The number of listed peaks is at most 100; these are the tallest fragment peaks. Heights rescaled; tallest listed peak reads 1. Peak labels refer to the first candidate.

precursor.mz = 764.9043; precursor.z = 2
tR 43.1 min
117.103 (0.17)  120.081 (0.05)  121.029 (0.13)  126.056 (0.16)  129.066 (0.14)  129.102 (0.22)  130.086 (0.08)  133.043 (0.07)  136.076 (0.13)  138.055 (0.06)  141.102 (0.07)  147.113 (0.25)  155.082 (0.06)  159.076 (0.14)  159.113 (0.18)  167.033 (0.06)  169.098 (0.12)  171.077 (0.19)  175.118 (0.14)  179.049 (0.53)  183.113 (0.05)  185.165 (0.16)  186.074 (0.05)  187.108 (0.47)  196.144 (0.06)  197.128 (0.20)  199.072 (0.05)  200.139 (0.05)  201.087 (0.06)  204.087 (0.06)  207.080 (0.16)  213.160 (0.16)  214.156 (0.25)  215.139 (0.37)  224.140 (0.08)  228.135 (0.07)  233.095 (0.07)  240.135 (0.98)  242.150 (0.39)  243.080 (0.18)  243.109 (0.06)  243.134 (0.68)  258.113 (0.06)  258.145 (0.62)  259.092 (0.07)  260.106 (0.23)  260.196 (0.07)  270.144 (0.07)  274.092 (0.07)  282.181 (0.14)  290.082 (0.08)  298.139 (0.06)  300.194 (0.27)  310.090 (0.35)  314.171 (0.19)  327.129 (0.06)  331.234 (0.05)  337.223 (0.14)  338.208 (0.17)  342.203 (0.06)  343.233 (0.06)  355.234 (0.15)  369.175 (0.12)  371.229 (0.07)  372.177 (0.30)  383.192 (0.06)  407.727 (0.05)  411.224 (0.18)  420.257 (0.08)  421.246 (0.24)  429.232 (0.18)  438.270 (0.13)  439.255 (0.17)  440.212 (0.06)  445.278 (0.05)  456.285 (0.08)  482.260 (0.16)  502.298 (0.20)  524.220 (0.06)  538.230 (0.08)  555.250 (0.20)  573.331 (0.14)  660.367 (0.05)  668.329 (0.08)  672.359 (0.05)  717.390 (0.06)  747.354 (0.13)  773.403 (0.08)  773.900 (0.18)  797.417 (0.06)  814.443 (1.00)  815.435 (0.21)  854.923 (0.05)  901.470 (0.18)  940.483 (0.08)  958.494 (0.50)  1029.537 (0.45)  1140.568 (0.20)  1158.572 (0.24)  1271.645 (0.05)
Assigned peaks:
| m/z | ion |
|---|---|
| 129.102 | y1-H2O |
| 130.086 | y1-NH3 |
| 147.113 | y1 |
| 159.076 | b2 |
| 240.135 | b3-H2O |
| 243.109 | int. AGN |
| 258.145 | b3 |
| 260.196 | y2 |
| 282.181 | int. SVL-H2O |
| 300.194 | int. SVL |
| 314.171 | int. LEA |
| 331.234 | y3 |
| 342.203 | int. VLE |
| 343.233 | a4 |
| 371.229 | b4 |
| 407.727 | y9++ |
| 429.232 | int. SVLE |
| 445.278 | y4 |
| 482.260 | b5-H2O |
| 502.298 | y5 |
| 573.331 | y6 |
| 660.367 | y7 |
| 717.390 | y8 |
| 797.417 | y9-NH3 |
| 814.443 | y9 |
| 901.470 | y10 |
| 940.483 | y11-H2O |
| 958.494 | y11 |
| 1029.537 | y12 |
| 1140.568 | y13-H2O |
| 1158.572 | y13 |
| 1271.645 | y14 |
First choice: ASVLEAGSPGSAGNALK [0.99]
Modifications: none
Formula: C64H109N19O24
Theoretical neutral mass: 1527.7893 Da
Error: +3.1 ppm
Backbone bonds with an ion: 15 of 16
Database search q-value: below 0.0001
Protein match: LRRCT domain-containing protein (RTN4R, A0ABI8A876)
Measured neutral mass: 1527.794 Da
Order not fixed by the main ion series: A1-S2

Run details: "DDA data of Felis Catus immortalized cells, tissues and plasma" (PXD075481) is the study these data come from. The sample material stems from Felis catus. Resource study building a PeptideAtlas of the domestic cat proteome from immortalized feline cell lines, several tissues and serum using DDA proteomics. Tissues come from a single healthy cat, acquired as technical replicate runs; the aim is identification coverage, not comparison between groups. Sample details: material: brain tissue; health: healthy. The digestion used trypsin. The mass spectrometer used was Q Exactive HF, with HCD as the fragmentation method.